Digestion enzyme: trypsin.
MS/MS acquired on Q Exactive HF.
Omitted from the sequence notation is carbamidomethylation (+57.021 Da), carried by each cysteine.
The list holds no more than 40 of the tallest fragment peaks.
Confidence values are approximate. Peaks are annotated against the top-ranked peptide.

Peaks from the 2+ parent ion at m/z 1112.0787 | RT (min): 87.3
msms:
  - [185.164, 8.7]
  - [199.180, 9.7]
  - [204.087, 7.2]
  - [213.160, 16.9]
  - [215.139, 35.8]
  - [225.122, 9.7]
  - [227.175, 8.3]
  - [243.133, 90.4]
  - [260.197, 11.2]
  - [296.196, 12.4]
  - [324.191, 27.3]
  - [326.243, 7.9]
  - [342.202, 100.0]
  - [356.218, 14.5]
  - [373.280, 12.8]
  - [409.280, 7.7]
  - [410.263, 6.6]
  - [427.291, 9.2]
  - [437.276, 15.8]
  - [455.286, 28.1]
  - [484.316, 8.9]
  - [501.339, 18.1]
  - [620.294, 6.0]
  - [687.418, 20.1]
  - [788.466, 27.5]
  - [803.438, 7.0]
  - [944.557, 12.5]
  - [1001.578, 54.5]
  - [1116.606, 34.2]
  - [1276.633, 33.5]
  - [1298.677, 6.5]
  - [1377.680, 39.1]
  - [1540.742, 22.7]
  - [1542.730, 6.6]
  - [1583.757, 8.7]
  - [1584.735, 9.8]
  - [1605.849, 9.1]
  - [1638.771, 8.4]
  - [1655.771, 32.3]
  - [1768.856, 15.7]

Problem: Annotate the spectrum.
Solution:
342.20 → b3
243.13 → b2
1001.58 → y9
1377.68 → y12
215.14 → a2
1116.61 → y10
1276.63 → y11
1655.77 → y14
455.29 → b4
788.47 → y6
324.19 → b3-H2O
1540.74 → y13
687.42 → y5
501.34 → y4
213.16 → internal LV
437.28 → b4-H2O
1768.86 → y15
373.28 → y3
944.56 → y8
260.20 → y2
225.12 → b2-H2O
199.18 → internal LL-CO
427.29 → a4
484.32 → y4-NH3
185.16 → internal LV-CO
227.18 → internal LL
326.24 → internal LVL

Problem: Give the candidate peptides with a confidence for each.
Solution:
* ELVLLDYTCN[Deamidated]GGVTWQLLK | 0.99

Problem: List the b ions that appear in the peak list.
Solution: b2, b3 and b4.

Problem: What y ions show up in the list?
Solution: y2, y3, y4, y5, y6, y8, y9, y10, y11, y12, y13, y14 and y15.

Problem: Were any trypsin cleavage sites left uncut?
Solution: No missed sites.

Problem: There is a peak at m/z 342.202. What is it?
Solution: m/z 342.202: b3, the first 3 residues (ELV), charge 1+.